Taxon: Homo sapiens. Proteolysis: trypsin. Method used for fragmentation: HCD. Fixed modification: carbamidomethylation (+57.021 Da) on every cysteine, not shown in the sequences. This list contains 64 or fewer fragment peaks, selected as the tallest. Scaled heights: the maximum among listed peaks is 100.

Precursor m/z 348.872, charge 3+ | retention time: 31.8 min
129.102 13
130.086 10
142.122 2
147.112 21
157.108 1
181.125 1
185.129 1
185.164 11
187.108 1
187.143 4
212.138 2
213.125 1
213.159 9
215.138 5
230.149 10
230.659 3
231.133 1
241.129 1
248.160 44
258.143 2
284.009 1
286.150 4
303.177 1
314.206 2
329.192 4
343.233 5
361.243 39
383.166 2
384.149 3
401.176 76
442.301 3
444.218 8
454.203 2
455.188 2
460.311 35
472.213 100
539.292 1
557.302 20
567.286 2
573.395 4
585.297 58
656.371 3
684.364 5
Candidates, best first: {"REDALVLTK": 0.99}
Modifications: none | Formula: C45H81N13O15 | Theoretical neutral mass: 1043.5975 Da | Bonds covered: 7 of 8 | Protein match: Carboxy-terminal domain RNA polymerase II polypeptide A small phosphatase 2 (CTDSP2, O14595) | Location: 12-20 | Species: Homo sapiens
Annotated peaks: 147.112 is y1 | 248.160 is y2 | 361.243 is y3 | 181.125 is y3++ | 460.311 is y4 | 230.659 is y4++ | 573.395 is y5 | 286.150 is b2 | 401.176 is b3 | 472.213 is b4 | 585.297 is b5 | 684.364 is b6 | 129.102 is y1-H2O | 130.086 is y1-NH3 | 230.149 is y2-H2O | 231.133 is y2-NH3 | 343.233 is y3-H2O | 442.301 is y4-H2O | 314.206 is y6-NH3++ | 383.166 is b3-H2O | 384.149 is b3-NH3 | 454.203 is b4-H2O | 455.188 is b4-NH3 | 567.286 is b5-H2O | 444.218 is a4 | 557.302 is a5 | 656.371 is a6 | 185.129 is int. AL | 185.164 is int. LV-CO | 187.143 is int. LT-CO | 213.159 is int. LV | 215.138 is int. LT